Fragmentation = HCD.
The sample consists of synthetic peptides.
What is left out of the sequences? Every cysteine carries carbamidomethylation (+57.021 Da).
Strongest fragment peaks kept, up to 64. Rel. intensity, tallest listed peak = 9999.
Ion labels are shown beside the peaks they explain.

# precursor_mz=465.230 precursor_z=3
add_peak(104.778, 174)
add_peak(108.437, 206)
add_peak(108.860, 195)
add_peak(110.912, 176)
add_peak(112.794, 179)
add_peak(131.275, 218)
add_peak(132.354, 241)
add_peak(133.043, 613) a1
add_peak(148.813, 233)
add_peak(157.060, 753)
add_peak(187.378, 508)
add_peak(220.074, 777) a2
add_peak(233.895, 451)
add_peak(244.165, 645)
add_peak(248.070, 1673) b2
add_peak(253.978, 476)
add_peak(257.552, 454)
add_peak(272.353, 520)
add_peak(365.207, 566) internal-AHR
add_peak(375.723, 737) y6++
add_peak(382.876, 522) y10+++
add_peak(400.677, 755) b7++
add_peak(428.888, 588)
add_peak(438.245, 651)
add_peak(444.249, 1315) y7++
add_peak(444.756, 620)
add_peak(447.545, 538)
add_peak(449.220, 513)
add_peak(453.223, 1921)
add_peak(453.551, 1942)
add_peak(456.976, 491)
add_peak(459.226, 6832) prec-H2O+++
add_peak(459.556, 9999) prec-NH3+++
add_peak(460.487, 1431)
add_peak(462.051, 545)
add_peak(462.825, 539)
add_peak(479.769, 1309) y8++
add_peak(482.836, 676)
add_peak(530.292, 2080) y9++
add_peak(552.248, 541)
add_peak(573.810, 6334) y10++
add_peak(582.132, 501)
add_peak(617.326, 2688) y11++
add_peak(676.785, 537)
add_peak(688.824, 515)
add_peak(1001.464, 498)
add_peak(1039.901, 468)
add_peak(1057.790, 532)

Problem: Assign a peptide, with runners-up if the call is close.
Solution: CSSTAHRPPQPR 0.99